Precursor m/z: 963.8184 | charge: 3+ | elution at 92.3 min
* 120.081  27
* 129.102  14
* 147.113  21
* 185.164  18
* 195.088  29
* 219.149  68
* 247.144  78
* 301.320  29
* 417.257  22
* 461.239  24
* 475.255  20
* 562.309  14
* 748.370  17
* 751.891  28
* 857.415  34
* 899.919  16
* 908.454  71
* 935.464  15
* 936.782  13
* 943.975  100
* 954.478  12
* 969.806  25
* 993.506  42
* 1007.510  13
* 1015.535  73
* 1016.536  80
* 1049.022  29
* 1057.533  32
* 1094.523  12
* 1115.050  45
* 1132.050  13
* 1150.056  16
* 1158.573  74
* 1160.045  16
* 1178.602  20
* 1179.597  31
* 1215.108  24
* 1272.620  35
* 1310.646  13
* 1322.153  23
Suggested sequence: FVVDLSDQVAPTDIEEGMRVGVDRNK (confident, 99%)
Molecular formula: C123H201N35O43S | Error: -0.2 ppm | Cleavages seen: 13 of 25 | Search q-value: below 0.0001 | Precursor neutral mass: 2888.433 Da
Peak identities: {"imm(F)": 120.08, "y1-H2O+": 129.10, "y1+": 147.11, "a2+": 219.15, "b2+": 247.14, "y3+": 417.26, "b4+": 461.24, "y13++": 751.89, "y16++": 908.45, "y17-NH3++": 935.46, "y17++": 943.98, "y18++": 993.51, "y19-NH3++": 1049.02, "y19++": 1057.53, "y20++": 1115.05, "y21-NH3++": 1150.06, "y21++": 1158.57, "b22++": 1179.60, "y22++": 1215.11, "y23++": 1272.62, "y24++": 1322.15}

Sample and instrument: Sample source (organism): Mus musculus. Recorded for this sample: strain: C57BL/10J; extract: SDS lysate, MED FASP LysC and trypsin digest. Digest: trypsin. Run on Q Exactive HF, fragmented with HCD.